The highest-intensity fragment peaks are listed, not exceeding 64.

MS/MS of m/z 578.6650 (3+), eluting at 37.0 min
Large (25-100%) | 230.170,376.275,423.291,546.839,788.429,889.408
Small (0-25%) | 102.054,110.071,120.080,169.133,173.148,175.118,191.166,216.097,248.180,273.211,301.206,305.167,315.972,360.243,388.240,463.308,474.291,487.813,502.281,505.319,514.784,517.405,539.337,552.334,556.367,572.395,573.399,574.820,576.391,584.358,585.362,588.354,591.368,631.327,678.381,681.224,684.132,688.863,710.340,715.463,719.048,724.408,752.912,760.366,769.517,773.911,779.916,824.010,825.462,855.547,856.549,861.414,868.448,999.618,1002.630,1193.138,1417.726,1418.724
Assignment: [+229.1629]-GGASEEEIRLSK[+229.1629]
Estimated probability: 99%
Mods: a TMT 6/10/11-plex tag on the N-terminus and a TMT 6/10/11-plex tag on K12; Molecular formula: C68[13C]8H130N18[15N]2O25; Precursor mass error: +0.4 ppm; Bonds covered: 7 of 11; Neutral mass: 1732.973 Da
Marked peaks: 376.275 is y1 | 463.308 is y2 | 576.391 is y3 | 423.291 is y5++ | 487.813 is y6++ | 552.334 is y7++ | 502.281 is b4 | 631.327 is b5 | 760.366 is b6 | 889.408 is b7 | 715.463 is y4-NH3 | 861.414 is a7 | 216.097 is int. GAS | 102.054 is imm. E | 230.170 is tag ion

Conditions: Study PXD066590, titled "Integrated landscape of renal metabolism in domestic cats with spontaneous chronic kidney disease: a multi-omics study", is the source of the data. Species of origin: Felis catus. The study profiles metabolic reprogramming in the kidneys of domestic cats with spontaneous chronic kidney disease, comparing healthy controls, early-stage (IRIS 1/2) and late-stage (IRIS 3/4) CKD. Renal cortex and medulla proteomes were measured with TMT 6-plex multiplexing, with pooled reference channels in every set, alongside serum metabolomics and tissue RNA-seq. Proteins were proteolysed with trypsin. Spectrometer: Orbitrap Fusion Lumos.